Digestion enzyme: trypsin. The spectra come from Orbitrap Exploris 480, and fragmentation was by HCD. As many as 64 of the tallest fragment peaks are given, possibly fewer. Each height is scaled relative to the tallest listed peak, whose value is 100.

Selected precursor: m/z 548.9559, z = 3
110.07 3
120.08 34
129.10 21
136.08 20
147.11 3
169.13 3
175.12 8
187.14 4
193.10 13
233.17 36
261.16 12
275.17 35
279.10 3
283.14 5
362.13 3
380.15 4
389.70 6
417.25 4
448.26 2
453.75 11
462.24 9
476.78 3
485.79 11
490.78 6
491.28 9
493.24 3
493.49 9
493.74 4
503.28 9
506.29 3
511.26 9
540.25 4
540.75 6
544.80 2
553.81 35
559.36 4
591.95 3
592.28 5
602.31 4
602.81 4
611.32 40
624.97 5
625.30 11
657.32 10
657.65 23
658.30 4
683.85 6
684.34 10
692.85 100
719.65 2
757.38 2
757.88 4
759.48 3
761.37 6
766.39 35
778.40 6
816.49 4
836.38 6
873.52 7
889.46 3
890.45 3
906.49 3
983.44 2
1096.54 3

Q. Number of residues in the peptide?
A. It contains 14 residues.

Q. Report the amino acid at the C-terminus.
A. Arginine, R.

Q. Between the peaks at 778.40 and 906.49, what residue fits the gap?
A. The gap equals 128.09 and corresponds to lysine (K), which has a residue mass of 128.09.

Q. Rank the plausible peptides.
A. LFYDTVKGGDFRAR - very high

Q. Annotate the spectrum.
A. 175.12 y1; 275.17 y4(2+); 778.40 y7; 389.70 y7(2+); 906.49 y8; 453.75 y8(2+); 503.28 y9(2+); 553.81 y10(2+); 611.32 y11(2+); 692.85 y12(2+); 462.24 y12(3+); 766.39 y13(2+); 511.26 y13(3+); 261.16 b2; 1096.54 b10; 761.37 y7-NH3; 889.46 y8-NH3; 544.80 y10-H2O(2+); 602.31 y11-H2O(2+); 602.81 y11-NH3(2+); 683.85 y12-H2O(2+); 684.34 y12-NH3(2+); 757.38 y13-H2O(2+); 757.88 y13-NH3(2+); 540.25 b10-NH3(2+); 233.17 a2; 279.10 internal YD; 362.13 internal YDT-H2O; 380.15 internal YDT; 120.08 imm F; 136.08 imm Y
Looks chimeric with: AGPGGTVIGTLR (2+), giving 559.36 y5; 759.48 y7; 816.49 y8; 873.52 y9